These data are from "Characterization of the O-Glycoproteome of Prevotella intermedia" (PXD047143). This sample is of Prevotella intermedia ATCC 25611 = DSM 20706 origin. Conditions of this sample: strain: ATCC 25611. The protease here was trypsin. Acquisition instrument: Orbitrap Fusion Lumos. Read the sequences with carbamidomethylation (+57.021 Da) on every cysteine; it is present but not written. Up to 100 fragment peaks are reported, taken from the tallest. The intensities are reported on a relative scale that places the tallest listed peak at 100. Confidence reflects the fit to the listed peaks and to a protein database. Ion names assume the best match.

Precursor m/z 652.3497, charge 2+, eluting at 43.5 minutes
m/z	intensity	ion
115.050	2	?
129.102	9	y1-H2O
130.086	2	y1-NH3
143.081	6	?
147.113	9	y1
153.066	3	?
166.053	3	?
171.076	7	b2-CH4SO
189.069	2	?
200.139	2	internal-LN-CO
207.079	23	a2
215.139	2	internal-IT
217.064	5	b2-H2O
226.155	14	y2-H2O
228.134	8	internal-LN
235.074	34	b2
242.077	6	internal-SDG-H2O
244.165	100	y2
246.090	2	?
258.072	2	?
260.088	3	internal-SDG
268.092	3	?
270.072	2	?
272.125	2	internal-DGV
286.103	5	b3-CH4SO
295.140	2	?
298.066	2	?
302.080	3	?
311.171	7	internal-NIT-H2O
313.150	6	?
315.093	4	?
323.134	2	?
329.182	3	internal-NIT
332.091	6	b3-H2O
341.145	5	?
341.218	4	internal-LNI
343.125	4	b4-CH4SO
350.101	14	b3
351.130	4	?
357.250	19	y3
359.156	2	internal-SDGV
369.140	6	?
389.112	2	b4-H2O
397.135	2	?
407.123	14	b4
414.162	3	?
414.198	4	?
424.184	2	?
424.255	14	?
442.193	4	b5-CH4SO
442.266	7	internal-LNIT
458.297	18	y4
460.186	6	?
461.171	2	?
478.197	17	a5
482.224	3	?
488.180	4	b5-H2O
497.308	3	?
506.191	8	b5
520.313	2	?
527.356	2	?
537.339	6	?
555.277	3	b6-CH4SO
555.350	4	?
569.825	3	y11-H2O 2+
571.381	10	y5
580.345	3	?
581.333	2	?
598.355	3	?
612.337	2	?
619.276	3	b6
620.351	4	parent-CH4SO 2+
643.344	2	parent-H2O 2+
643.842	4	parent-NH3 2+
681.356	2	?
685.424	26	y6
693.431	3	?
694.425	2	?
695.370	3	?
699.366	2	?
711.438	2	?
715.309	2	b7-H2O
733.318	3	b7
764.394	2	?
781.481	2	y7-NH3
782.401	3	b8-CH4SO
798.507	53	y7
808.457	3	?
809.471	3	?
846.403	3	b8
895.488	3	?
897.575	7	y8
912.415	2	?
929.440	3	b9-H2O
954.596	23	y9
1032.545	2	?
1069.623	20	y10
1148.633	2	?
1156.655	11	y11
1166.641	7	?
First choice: M(ox)SDGVLNITLPK - 99%
Modified residues: oxidation on M1; Molecular formula: C56H98N14O19S; Mass error: -0.4 ppm; Matched intensity: 77%; Bond coverage: 11 of 11; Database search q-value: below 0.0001; Residues whose order the peaks leave open: none